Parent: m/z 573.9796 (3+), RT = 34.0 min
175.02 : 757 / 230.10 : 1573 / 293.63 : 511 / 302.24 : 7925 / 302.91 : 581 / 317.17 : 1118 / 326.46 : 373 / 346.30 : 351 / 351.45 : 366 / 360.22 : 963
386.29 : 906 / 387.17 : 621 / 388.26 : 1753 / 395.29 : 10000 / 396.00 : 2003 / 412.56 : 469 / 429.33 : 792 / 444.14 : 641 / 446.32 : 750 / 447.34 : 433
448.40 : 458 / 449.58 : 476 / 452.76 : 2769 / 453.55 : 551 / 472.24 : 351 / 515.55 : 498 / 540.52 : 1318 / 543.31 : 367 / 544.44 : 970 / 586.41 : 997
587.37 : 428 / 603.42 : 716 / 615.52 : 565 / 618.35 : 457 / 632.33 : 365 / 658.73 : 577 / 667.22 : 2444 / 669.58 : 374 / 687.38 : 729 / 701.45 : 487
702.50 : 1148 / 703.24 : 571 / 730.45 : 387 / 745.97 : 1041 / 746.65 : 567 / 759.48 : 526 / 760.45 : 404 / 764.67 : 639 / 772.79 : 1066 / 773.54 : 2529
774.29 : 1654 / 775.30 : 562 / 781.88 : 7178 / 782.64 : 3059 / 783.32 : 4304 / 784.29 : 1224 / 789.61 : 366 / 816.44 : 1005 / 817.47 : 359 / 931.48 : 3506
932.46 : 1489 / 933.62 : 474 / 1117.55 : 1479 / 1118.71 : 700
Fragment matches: 302.24 = y6^3 or y3^2; 317.17 = b1; 360.22 = a2; 388.26 = b2; 395.29 = y5^2; 452.76 = y6^2; 586.41 = b4 or y3-NH3; 603.42 = y3; 618.35 = y9^2; 667.22 = y10^2; 687.38 = b5; 701.45 = y4-NH3; 702.50 = y11^2; 773.54 = b11^2; 789.61 = y5; 816.44 = b6; 817.47 = b6 iso1; 931.48 = b7; 932.46 = b7 iso1; 1117.55 = b9; 1118.71 = b9 iso1
ID: [+229.1629]-SAPTTEDADAK[+229.1629]R (confident)
Modified residues: a TMT 6/10/11-plex tag on the N-terminus and a TMT 6/10/11-plex tag on K11
Formula: C66[13C]8H124N18[15N]2O26
Monoisotopic mass: 1718.9205 Da
Precursor mass error: -2.0 ppm
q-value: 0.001
Precursor neutral mass: 1718.917 Da

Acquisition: Organism of origin: Pelagomonas calceolata. Conditions of this sample: strain: CCMP1756; material: cells; medium: Aquil synthetic seawater; mixed conditions: iron replete, deplete and resupply at high and low light, day and night, plus pooled reference; fraction: 10. Digest: trypsin. The measurements used LTQ Orbitrap Velos as the mass spectrometer and CID for fragmentation. Fragment m/z values are accurate only to about 0.5.